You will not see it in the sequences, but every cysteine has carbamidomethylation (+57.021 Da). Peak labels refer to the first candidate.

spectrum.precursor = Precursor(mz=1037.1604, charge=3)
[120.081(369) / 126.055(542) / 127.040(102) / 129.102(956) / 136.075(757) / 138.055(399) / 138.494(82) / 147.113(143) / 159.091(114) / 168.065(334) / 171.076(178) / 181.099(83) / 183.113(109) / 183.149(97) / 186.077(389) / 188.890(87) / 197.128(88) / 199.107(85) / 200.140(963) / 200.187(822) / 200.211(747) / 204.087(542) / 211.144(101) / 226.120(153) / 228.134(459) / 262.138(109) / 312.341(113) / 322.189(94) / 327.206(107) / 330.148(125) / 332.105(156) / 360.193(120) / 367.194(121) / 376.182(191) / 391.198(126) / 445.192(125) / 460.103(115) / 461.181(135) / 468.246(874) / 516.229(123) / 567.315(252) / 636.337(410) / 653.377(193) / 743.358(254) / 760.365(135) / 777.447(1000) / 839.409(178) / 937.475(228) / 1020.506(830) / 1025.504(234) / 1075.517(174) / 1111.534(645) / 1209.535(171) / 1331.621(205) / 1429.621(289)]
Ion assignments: y1 +K 147.11; y3 +GY 367.19; y4 +T 468.25; y5 +V 567.32; y7 +PL 777.45; y8 +C 937.48; y10 +SS 1111.53; y12 +GY 1331.62; b2 +NI 228.13; b7 743.36; y1-H2O 129.10; a2 200.14; internal-PMT 330.15; internal-IYN 391.20; internal-ITDD 445.19; Imm-Y 136.08
Shortlist: {"NITDDLAGKPMTMIYNGYSSCPLVTGYK": "90%"}
Modifications: only the fixed ones
Chemical formula: C136H213N33O44S3
Monoisotopic mass: 3108.4606 Da
Precursor error: -0.4 ppm
Intensity explained: 44%
Bond coverage: 10 of 27
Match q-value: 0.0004

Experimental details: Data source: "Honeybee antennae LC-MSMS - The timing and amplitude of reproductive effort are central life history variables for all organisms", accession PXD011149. Derived from Apis mellifera. Proteolytic enzyme: trypsin. Which instrument? Q Exactive.